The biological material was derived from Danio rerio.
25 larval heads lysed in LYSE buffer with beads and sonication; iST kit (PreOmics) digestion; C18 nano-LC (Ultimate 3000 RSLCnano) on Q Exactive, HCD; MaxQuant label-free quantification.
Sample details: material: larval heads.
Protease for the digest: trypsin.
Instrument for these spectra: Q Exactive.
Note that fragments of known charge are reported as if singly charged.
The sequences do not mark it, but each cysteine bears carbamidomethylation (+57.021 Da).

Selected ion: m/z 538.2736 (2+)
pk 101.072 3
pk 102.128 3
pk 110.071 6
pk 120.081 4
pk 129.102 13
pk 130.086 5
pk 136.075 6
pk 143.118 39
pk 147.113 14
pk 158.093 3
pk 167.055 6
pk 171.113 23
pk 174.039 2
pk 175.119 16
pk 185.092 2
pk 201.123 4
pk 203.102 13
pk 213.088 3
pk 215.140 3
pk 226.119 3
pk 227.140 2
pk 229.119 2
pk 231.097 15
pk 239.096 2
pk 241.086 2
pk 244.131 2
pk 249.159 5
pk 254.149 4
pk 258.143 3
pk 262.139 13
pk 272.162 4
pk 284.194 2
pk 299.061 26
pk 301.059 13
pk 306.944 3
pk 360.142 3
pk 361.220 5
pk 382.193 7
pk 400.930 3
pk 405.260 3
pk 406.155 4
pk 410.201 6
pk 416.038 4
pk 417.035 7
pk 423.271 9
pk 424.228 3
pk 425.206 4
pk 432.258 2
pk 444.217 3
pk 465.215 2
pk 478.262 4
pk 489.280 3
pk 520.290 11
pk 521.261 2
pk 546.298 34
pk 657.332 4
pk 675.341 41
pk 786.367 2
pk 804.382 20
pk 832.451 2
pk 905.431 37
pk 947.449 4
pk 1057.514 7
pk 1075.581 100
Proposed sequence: AVTEEGGASVR (prob. 99%)
Modifications: none
Formula: C43H74N14O18
Intensity explained: 41%
Protein match: Collagen alpha-2(XI) chain isoform X1 (col11a2, A0AB32T5W0)
Protein positions: 654-664
Taxon: Danio rerio
Neutral mass: 1074.533 Da
Cleavage: one end was not made by the enzyme
Order not fixed by the main ion series: A1-V2, S9-V10
Fragment assignments:
143.12: a2+
158.09: y1-NH3+
171.11: b2+
175.12: y1+
254.15: b3-H2O+
258.14: internal-ASV
272.16: b3+
360.14: internal-TEE
361.22: y3+
432.26: y4+
444.22: y9-H2O++
489.28: y5+
546.30: y6+
657.33: y7-H2O+
675.34: y7+
786.37: y8-H2O+
804.38: y8+
905.43: y9+